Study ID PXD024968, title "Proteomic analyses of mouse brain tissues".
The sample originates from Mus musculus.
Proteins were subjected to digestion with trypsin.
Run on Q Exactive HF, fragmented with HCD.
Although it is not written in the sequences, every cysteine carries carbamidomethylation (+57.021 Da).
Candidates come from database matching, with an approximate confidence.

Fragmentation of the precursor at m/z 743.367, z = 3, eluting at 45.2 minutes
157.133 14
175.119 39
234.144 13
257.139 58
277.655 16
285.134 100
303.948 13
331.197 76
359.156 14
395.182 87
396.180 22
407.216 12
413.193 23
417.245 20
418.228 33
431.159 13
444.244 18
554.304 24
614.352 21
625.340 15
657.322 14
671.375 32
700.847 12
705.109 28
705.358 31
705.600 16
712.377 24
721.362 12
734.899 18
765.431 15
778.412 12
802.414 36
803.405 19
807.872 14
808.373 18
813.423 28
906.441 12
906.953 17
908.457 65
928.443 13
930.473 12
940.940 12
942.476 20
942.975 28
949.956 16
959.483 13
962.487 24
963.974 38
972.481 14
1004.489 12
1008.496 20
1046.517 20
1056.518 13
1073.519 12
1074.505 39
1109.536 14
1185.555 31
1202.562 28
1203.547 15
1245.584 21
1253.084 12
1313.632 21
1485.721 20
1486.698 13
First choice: HFQPEVQWYRN[+0.9840]GAPVSPSK
Reliability: likely
Lower-ranked matches: HFQPEVQ[+0.9840]WYRNGAPVSPSK (long shot)
Positional isomers that this scan does not fully resolve.
Measured neutral mass: 2227.079 Da
What each peak is (best match):
234.144  y2
257.139  a2
285.134  b2
331.197  y3
395.182  b3-H2O
413.193  b3
418.228  y4
614.352  y6
807.872  b13 2+
808.373  b13 2+ isotope
908.457  y16 2+
940.940  b16-NH3 2+
963.974  y17-NH3 2+
972.481  y17 2+
1486.698  b11